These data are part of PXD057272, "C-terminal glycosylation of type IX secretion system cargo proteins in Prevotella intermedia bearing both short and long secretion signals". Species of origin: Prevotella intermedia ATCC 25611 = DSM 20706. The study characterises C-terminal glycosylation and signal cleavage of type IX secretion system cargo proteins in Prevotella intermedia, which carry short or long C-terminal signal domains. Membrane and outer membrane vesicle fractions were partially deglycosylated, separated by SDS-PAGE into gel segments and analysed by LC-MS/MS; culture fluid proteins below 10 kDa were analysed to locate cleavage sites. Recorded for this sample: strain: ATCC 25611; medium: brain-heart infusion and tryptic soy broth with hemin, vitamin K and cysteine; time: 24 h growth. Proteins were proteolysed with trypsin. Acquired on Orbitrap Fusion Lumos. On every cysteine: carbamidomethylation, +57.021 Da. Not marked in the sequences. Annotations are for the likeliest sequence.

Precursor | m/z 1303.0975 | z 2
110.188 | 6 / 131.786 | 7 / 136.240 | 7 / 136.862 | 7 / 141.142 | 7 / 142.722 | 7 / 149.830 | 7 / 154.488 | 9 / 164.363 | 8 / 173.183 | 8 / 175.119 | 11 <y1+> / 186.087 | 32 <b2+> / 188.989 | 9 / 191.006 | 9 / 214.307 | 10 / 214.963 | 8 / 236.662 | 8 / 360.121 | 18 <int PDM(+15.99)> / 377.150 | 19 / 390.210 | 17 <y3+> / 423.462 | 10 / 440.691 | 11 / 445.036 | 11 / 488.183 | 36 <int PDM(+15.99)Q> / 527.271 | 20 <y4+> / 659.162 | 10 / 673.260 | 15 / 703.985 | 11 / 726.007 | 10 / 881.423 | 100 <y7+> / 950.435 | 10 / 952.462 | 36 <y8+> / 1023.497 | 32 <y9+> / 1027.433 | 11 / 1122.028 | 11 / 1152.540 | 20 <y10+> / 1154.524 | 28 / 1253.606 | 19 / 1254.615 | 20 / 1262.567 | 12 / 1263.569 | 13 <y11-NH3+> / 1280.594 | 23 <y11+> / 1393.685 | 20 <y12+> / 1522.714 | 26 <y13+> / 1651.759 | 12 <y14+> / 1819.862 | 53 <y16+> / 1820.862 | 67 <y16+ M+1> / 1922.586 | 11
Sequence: GQIPDM(+15.99)QPAEEIQEAAPEQHSQR 99%
Mods: oxidation on M6
Elemental formula: C107H169N33O41S
Theoretical neutral mass: 2604.1874 Da
Precursor error: -2.7 ppm
Cleavages seen: 13 of 22
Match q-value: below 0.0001
Source protein: Protein translocase subunit SecA (secA, A0A0T7APW0)
Location: 1034-1056
Taxon: Prevotella intermedia
Measured neutral mass: 2604.180 Da
Residues the ladder does not order: G1-Q2, I3-Q7, P8-A9, P17-Q19, S21-Q22